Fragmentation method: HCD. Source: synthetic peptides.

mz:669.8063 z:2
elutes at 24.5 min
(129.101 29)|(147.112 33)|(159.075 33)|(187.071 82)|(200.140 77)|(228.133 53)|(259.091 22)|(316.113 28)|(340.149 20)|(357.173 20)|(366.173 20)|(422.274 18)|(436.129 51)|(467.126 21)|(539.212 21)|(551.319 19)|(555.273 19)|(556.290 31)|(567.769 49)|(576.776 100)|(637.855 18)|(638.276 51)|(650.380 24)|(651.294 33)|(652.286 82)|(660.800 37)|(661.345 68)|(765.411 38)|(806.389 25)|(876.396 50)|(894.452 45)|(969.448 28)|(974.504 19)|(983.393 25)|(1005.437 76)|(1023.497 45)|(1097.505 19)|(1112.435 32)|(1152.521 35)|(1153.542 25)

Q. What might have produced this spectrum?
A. {"GEEEEDVEKFK": "99%"}

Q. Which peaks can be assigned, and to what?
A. 147.112 (y1) | 422.274 (y3) | 551.319 (y4) | 650.380 (y5) | 765.411 (y6) | 894.452 (y7) | 1023.497 (y8) | 576.776 (y9^2) | 187.071 (b2) | 316.113 (b3) | 129.101 (y1-18) | 567.769 (y9-18^2) | 159.075 (a2) | 660.800 (precursor-18^2)

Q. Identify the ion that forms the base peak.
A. The signal at m/z 576.776 is annotated y9^2: the last 9 residues (EEEDVEKFK), charge 2+.